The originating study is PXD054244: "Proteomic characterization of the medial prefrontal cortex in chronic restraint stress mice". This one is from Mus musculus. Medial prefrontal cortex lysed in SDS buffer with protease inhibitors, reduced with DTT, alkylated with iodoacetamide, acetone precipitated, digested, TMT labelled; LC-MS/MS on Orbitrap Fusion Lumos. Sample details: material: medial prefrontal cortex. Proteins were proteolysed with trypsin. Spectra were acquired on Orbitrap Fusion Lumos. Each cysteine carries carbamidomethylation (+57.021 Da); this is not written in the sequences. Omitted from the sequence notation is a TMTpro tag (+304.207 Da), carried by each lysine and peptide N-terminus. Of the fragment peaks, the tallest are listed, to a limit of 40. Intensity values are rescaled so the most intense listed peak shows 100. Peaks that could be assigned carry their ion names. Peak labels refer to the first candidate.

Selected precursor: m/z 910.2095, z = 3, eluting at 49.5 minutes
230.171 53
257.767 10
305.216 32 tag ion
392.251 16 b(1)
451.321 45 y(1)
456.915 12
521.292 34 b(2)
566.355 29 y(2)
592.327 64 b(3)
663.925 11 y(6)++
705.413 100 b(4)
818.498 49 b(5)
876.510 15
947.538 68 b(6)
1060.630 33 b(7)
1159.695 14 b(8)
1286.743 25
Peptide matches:
1) SEALLELVQDQSLKDK	almost certain
Elemental formula: C102[13C]21H209N23[15N]6O38
Calculated monoisotopic mass: 2727.5840 Da
Share of listed intensity explained: 81%
Cleavages seen: 11 of 15
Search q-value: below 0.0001
Taxon: Mus musculus
Order not fixed by the main ion series: Q9-D10, Q11-K14